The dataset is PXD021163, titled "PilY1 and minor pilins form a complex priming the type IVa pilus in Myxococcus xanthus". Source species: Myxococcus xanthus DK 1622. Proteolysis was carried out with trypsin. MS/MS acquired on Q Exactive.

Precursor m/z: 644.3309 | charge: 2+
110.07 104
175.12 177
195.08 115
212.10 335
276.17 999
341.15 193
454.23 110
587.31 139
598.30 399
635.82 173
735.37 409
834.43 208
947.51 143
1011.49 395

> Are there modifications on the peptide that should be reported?
No modifications to list.

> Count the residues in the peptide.
11 residues in total.

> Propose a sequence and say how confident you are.
* NPELVHHNATR, probability 99%

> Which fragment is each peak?
110.07 [imm H]; 175.12 [y1]; 195.08 [b2-NH3]; 212.10 [b2]; 276.17 [y2]; 341.15 [b3]; 454.23 [b4]; 587.31 [y10²⁺]; 598.30 [y5]; 635.82 [parent-NH3²⁺]; 735.37 [y6]; 834.43 [y7]; 947.51 [y8]

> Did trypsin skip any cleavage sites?
It has none.

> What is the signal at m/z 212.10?
The ion observed at m/z 212.10 is b2. It represents the first 2 residues (NP), charge 1+.

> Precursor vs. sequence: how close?
The error is -0.6 ppm, given a calculated m/z of 644.3313.

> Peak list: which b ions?
b2, b3 and b4.